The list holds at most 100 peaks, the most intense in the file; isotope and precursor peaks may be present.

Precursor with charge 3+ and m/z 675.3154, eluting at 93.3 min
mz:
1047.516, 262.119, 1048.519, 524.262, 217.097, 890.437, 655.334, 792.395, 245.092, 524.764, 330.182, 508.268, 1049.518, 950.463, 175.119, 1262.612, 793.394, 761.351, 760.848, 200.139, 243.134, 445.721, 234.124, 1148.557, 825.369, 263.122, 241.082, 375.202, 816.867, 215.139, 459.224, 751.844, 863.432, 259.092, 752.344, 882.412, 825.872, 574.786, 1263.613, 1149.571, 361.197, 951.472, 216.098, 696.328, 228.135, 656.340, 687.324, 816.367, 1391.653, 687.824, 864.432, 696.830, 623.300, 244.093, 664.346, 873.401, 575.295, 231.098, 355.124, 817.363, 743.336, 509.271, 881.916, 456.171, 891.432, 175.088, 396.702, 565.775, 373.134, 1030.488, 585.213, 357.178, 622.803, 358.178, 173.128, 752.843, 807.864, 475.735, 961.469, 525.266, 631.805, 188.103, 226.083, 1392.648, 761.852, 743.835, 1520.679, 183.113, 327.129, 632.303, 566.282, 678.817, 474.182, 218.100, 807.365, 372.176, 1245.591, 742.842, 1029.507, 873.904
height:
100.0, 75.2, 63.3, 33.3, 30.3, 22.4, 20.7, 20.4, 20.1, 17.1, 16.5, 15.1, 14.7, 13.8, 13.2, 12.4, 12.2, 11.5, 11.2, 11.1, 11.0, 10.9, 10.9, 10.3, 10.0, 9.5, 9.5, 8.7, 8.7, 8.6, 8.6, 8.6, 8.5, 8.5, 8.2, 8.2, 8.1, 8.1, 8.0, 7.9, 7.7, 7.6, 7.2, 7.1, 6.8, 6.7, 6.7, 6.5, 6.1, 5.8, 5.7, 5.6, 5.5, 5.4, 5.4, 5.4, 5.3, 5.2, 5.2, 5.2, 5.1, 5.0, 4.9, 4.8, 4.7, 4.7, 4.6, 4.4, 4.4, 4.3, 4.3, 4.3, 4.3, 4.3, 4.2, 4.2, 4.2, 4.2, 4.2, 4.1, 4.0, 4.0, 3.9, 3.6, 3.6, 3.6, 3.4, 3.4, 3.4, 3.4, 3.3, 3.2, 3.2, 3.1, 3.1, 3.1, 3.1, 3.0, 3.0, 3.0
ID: FNLEEENTPSAHFFWR [99%]
Molecular formula: C94H126N24O27 | Explained intensity: 83% | Bond coverage: 14 of 15 | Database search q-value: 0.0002 | From protein: Vitellogenin domain-containing protein (RvY_01091-1, A0A1D1UL60) | Residues: 1457-1472
Fragment assignments: y8 (1047.516), b2 (262.119), y8 isotope (1048.519), y8^2 (524.262), y4 (655.334), y5 (792.395), b2-17 (245.092), y8^2 isotope (524.764), y3 (508.268), y8 2nd isotope (1049.518), y7 (950.463), y1 (175.119), y10 (1262.612), y5 isotope (793.394), y12^2 isotope (761.351), y12^2 (760.848), int NL-28 (200.139), int LE (243.134), a2 (234.124), y9 (1148.557), y13^2 (825.369), b2 isotope (263.122), int EE-18 (241.082), b3 (375.202), y13-17^2 (816.867), int LE-28 (215.139), y12-18^2 (751.844), y6 (863.432), int EE (259.092), y12-18^2 isotope (752.344), y14^2 isotope (882.412), y13^2 isotope (825.872), y9^2 (574.786), y10 isotope (1263.613), y2 (361.197), y7 isotope (951.472), int NT (216.098), y11^2 (696.328), int NL (228.135), y4 isotope (656.340), y11-18^2 (687.324), y13-18^2 (816.367), y11 (1391.653), y11-18^2 isotope (687.824), y6 isotope (864.432), y11^2 isotope (696.830), y10-17^2 (623.300), int EN (244.093), y14-17^2 (873.401), int EE-28 (231.098), int EEN-18 (355.124), y13-17^2 isotope (817.363), y3 isotope (509.271), y14^2 (881.916), y5^2 (396.702), y9-18^2 (565.775), int EEN (373.134), y8-17 (1030.488), int NLE (357.178), y10-18^2 (622.803), y12-18^2 2nd isotope (752.843), y7^2 (475.735), y8^2 2nd isotope (525.266), y10^2 (631.805), int NT-28 (188.103), int EN-18 (226.083), y11 isotope (1392.648), y12^2 2nd isotope (761.852), y12 (1520.679), y10^2 isotope (632.303), y9-18^2 isotope (566.282), int EENT (474.182), int LEE (372.176), y10-17 (1245.591), y8-18 (1029.507), y14-17^2 isotope (873.904)

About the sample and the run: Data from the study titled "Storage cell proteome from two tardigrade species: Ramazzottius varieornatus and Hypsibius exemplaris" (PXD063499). The study's record names Ramazzottius varieornatus and Hypsibius exemplaris. The proteins had been digested by trypsin. Acquired on Orbitrap Exploris 480 with HCD.